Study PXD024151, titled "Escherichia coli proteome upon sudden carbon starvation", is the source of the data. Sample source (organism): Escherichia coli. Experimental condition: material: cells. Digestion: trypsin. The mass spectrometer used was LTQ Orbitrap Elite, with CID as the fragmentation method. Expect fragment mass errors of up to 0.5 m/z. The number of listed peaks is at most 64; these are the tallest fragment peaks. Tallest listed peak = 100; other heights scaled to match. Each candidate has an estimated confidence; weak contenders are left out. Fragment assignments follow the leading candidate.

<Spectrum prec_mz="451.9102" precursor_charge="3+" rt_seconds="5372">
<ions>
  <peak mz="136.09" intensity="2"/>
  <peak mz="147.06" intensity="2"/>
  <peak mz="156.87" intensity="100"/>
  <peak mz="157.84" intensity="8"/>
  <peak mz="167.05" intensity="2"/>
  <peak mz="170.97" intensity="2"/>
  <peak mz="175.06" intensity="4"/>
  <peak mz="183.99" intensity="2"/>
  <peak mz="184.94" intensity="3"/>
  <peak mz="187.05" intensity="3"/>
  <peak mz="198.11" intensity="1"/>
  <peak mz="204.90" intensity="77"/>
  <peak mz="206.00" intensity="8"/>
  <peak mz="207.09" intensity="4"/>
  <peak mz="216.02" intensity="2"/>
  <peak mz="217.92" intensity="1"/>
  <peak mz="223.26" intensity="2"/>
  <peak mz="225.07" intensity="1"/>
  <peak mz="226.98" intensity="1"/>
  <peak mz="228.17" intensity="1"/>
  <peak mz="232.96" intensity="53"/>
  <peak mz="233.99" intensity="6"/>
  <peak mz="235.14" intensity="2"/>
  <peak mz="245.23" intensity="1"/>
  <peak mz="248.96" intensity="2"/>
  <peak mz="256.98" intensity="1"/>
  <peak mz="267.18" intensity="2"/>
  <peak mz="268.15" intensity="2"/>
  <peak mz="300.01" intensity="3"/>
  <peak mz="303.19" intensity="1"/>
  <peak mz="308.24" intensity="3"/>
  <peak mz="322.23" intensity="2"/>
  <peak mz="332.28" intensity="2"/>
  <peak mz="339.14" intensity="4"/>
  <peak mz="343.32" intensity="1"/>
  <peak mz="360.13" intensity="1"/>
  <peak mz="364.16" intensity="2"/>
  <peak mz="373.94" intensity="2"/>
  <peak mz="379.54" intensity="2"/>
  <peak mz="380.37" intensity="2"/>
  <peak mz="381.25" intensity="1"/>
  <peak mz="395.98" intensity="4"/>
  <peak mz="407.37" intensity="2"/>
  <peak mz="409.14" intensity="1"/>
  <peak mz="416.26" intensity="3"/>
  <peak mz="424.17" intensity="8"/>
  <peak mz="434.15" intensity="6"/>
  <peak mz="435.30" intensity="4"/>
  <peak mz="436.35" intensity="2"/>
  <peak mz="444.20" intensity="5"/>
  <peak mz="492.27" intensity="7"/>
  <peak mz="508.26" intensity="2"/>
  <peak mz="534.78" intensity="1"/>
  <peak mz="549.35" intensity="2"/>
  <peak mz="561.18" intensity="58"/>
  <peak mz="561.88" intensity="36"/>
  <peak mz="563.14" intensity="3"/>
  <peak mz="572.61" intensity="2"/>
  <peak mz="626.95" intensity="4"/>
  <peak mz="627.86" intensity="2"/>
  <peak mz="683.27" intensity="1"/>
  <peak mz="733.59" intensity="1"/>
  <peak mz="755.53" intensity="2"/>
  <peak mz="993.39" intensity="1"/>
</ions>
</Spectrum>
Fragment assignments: 204.90 a2, 232.96 b2, 395.98 b3, 561.18 y10 2+, 626.95 y11 2+
Proposed sequence: TMYAEADKLLAK
P(correct): 99%
Mods: none
Elemental formula: C60H100N14O19S
Calculated monoisotopic mass: 1352.7010 Da
Precursor error: +5.7 ppm
Matched intensity: 41%
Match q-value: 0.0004
Protein's organism: Escherichia coli
Observed mass: 1352.709 Da
Order not shown by the fragments: A4-K12